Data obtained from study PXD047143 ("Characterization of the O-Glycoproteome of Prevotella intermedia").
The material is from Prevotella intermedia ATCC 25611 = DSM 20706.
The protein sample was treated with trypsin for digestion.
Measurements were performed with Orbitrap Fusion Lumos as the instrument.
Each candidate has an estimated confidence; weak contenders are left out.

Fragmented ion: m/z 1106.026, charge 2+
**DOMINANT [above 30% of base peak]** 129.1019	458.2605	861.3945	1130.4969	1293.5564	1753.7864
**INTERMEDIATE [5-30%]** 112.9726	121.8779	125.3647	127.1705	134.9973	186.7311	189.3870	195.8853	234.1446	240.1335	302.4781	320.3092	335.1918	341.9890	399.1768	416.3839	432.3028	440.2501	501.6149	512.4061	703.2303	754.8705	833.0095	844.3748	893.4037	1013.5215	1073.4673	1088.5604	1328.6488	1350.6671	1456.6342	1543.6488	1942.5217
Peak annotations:
129.1019: y1-H2O
234.1446: y2
335.1918: y3
440.2501: b4-H2O
458.2605: b4
844.3748: y8-NH3
861.3945: y8
1073.4673: y10
1130.4969: y11
1293.5564: y12
1350.6671: b12
1456.6342: y13
1543.6488: y14
1753.7864: y16
Possible identities:
* SIKEPLSYYGPDPNGEETSK - 0.90
PTMs: none
Chemical formula: C97H147N23O36
Monoisotopic mass: 2210.0379 Da
Cleavages seen: 9 of 19
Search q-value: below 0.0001
Precursor neutral mass: 2210.037 Da
Order not fixed by the main ion series: S1-E4, P5-L6, P11-D12, P13-E17, S19-K20